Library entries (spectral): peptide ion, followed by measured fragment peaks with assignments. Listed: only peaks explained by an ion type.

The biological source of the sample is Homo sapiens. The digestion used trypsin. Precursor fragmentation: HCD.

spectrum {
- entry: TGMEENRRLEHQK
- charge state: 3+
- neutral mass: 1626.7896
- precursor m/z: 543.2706
 Peak m/z INTENSITY       Ion
=============================
  129.102       357    y1-H2O
  130.086       192    y1-NH3
  147.113       196        y1
  159.077        87        b2
  257.160       159    y2-H2O
  258.145       240    y2-NH3
  275.170        83        y2
  487.728        87      b8++
  537.267       410 parent-H2O+++
  537.598       838 parent-NH3+++
  540.802        86      y8++
  608.791       447     b10++
  661.333       156 y10-NH3++
  668.316        92 b11-H2O++
  668.811       115 b11-NH3++
  669.314       157 b11-NH3++ M+1
  677.320       999     b11++
  726.860       154 y11-NH3++
  735.371       194     y11++
  741.349       557     b12++
  741.849       667 b12++ M+1
  755.366       267 y12-NH3++
  763.878       300     y12++
  764.380       379 y12++ M+1
}
Confidence: very high, 99%

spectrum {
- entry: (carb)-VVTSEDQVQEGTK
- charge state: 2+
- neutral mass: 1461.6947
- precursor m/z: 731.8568
 Peak m/z INTENSITY       Ion
=============================
  115.087       480        a1
  143.082       999        b1
  147.113       119        y1
  161.092        53 int(TS-CO)
  173.129       112 int(VT-CO)
  189.087       119   int(TS)
  201.123       120   int(VT)
  242.150       644        b2
  288.118       125  int(EGT)
  305.182       258        y3
  325.187       178    b3-H2O
  343.197       276        b3
  412.218       249    b4-H2O
  434.224       233        y4
  551.754        52 y10-H2O++
  562.284       231        y5
  602.279        45 y11-H2O++
  611.285       112     y11++
  661.355       207        y6
  789.410        52        y7
  901.427       101        b8
  904.437       415        y8
 1033.482       331        y9
 1120.510       602       y10
 1221.557       564       y11
 1320.620       136       y12
}
Confidence: very high, 99%

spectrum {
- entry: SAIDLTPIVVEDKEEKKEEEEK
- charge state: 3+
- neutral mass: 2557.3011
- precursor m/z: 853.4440
 Peak m/z INTENSITY       Ion
=============================
  183.149        70 int(PI-CO)
  201.124        70 int(ID-CO)
  211.145        43   int(PI)
  229.119       132   int(ID)
  272.161        79        b3
  310.214        98  int(PIV)
  342.204        39  int(IDL)
  369.178       104    b4-H2O
  387.187       245        b4
  500.272        74        b5
  534.241        39        y4
  601.316        42        b6
  663.282        41        y5
  791.383        92        y6
  874.434       115     y14++
  919.471        69        y7
  970.494        84 y16-H2O++
  979.504       999     y16++
 1030.028       522     y17++
 1086.564       255     y18++
 1135.085        39 y19-H2O++
 1135.575       121 y19-NH3++
 1144.086       480     y19++
 1144.585       758 y19++ M+1
 1200.625       107     y20++
 1305.651       118       y10
 1420.673        82       y11
 1549.728       119       y12
 1648.782       109       y13
 1747.883        74       y14
}
Confidence: very high, 99%

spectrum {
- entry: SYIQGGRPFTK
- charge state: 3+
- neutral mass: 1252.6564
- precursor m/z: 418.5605
 Peak m/z INTENSITY       Ion
=============================
  101.071        23     imm Q
  129.102        42    y1-H2O
  130.087        51    y1-NH3
  136.076       170     imm Y
  147.113        67        y1
  223.108       999        a2
  242.150        72   int(IQ)
  248.160        30        y2
  251.103       157        b2
  381.716        81      y7++
  436.740       129  y8-H2O++
  437.230       121  y8-NH3++
  445.745       160      y8++
  492.282        29        y4
  502.288       303      y9++
  583.820        25     y10++
  705.404        20        y6
  762.426       363        y7
  873.457        47    y8-NH3
  890.485       101        y8
}
Confidence: very high, 99%